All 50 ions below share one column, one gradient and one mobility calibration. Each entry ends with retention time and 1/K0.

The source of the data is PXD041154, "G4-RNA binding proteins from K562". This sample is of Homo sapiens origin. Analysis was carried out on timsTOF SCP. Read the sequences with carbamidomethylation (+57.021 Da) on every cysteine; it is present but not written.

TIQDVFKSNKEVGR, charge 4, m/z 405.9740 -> 1/K0 0.715, RT 18.0 min
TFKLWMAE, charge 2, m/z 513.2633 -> 1/K0 0.815, RT 33.8 min
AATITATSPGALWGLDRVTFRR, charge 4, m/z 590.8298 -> 1/K0 0.855, RT 32.1 min
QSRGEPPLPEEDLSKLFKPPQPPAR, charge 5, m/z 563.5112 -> 1/K0 0.908, RT 29.9 min
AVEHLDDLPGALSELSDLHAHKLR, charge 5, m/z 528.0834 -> 1/K0 0.835, RT 30.5 min
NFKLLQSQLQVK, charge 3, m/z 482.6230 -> 1/K0 0.753, RT 25.4 min
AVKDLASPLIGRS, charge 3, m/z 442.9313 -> 1/K0 0.716, RT 21.7 min
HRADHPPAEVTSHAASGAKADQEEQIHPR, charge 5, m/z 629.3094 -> 1/K0 0.884, RT 10.2 min
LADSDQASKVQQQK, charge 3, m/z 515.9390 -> 1/K0 0.809, RT 8.5 min
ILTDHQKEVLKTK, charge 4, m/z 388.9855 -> 1/K0 0.717, RT 10.1 min
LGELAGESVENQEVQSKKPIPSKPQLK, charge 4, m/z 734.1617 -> 1/K0 0.988, RT 17.9 min
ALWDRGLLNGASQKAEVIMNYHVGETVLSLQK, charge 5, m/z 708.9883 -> 1/K0 0.939, RT 39.5 min
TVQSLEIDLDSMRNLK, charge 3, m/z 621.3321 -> 1/K0 0.890, RT 33.1 min
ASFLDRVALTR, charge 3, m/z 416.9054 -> 1/K0 0.713, RT 26.5 min
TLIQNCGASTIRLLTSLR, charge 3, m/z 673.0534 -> 1/K0 0.951, RT 37.0 min
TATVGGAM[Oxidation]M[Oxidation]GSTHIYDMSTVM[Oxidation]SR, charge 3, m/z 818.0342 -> 1/K0 1.018, RT 19.7 min
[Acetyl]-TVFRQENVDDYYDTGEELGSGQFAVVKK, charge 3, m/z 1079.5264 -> 1/K0 1.209, RT 33.5 min
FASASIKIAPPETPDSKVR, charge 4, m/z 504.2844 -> 1/K0 0.844, RT 20.0 min
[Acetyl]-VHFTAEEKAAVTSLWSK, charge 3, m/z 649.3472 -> 1/K0 0.876, RT 35.9 min
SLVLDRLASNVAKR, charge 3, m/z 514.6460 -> 1/K0 0.797, RT 22.5 min
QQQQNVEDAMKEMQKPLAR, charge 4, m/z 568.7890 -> 1/K0 0.854, RT 23.1 min
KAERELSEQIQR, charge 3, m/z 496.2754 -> 1/K0 0.775, RT 10.8 min
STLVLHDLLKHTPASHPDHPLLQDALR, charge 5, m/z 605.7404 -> 1/K0 0.904, RT 27.2 min
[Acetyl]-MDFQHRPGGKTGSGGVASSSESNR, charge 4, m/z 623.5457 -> 1/K0 0.882, RT 14.5 min
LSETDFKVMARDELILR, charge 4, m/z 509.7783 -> 1/K0 0.815, RT 31.1 min
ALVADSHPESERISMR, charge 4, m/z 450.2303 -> 1/K0 0.802, RT 15.9 min
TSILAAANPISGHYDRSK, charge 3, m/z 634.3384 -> 1/K0 0.855, RT 21.3 min
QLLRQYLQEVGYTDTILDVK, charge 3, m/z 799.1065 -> 1/K0 1.013, RT 38.5 min
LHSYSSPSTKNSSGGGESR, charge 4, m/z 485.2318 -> 1/K0 0.724, RT 7.2 min
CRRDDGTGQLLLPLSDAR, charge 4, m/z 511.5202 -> 1/K0 0.824, RT 24.8 min
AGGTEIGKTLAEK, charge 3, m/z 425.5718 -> 1/K0 0.781, RT 14.1 min
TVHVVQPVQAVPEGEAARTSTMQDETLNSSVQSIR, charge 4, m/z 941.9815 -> 1/K0 1.105, RT 24.6 min
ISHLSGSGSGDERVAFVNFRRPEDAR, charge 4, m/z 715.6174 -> 1/K0 0.946, RT 19.4 min
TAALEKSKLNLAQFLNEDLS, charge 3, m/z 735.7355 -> 1/K0 0.888, RT 35.9 min
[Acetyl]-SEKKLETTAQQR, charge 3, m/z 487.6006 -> 1/K0 0.765, RT 12.0 min
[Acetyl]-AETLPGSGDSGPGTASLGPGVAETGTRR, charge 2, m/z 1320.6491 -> 1/K0 1.270, RT 24.9 min
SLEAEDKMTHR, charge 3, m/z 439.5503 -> 1/K0 0.715, RT 10.3 min
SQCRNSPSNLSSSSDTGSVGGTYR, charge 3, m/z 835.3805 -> 1/K0 0.904, RT 14.2 min
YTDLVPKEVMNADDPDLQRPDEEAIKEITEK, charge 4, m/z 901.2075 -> 1/K0 1.076, RT 30.8 min
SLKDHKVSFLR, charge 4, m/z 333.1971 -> 1/K0 0.681, RT 15.2 min
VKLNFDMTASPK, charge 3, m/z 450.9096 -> 1/K0 0.730, RT 22.5 min
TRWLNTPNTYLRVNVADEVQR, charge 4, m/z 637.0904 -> 1/K0 0.902, RT 27.7 min
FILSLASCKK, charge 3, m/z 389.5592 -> 1/K0 0.732, RT 23.3 min
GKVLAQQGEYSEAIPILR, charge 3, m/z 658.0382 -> 1/K0 0.890, RT 28.0 min
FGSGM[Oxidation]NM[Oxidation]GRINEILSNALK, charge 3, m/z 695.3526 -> 1/K0 0.899, RT 31.3 min
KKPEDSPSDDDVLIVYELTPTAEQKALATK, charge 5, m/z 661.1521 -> 1/K0 0.920, RT 31.6 min
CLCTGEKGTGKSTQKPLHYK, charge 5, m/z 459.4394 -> 1/K0 0.807, RT 8.0 min
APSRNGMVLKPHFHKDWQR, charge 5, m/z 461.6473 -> 1/K0 0.761, RT 14.1 min
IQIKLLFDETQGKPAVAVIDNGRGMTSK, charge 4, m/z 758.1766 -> 1/K0 1.017, RT 30.4 min
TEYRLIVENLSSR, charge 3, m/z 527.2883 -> 1/K0 0.785, RT 26.6 min